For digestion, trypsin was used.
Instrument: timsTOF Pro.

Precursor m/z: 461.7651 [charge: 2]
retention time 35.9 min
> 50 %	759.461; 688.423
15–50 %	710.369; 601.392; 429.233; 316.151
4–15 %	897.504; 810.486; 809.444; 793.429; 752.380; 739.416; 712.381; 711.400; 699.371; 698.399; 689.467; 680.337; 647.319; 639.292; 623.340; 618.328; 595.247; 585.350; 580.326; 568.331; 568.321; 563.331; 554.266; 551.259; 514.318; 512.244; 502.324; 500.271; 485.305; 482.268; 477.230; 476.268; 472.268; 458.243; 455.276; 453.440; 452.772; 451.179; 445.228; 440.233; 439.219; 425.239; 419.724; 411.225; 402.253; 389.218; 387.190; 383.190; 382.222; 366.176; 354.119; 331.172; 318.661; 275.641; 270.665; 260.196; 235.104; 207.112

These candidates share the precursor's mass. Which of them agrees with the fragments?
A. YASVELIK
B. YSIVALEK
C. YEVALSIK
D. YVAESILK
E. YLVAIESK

YASVELIK, labeled A. b and y ion matches: 5 for A, 1 for B, 2 for C, 2 for D and 2 for E.

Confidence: 0.99
Annotated peaks: 207.112 a2; 260.196 y2; 316.151 internal SVE; 387.190 internal ASVE; 429.233 internal SVEL; 502.324 y4; 601.392 y5; 688.423 y6; 759.461 y7